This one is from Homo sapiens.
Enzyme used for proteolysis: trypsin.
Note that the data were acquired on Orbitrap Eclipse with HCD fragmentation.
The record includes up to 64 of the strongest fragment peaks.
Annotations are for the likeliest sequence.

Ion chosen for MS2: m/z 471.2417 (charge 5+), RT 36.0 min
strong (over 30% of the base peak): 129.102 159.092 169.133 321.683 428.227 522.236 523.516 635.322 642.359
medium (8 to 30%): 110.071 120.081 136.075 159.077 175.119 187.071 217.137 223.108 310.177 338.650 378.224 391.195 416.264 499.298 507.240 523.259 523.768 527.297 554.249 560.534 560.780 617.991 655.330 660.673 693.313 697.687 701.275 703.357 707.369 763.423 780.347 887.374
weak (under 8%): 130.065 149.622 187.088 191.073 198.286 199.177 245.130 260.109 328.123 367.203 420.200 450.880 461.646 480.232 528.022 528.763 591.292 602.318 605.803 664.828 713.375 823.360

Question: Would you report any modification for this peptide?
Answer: Nope.

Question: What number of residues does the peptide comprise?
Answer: The peptide is 19 residues long.

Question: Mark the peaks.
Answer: 120.081 F immonium, 175.119 y1, 217.137 a2, 245.130 b2, 391.195 y3, 522.236 y4, 527.297 internal QLRE, 605.803 y10^2, 617.991 y15^3, 635.322 y5, 660.673 y16^3, 664.828 b11^2, 703.357 y17^3, 763.423 y6

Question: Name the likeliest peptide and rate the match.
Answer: LMQQLREKDDANFKLMSER
Reliability: secure

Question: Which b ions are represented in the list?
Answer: b2 and b11.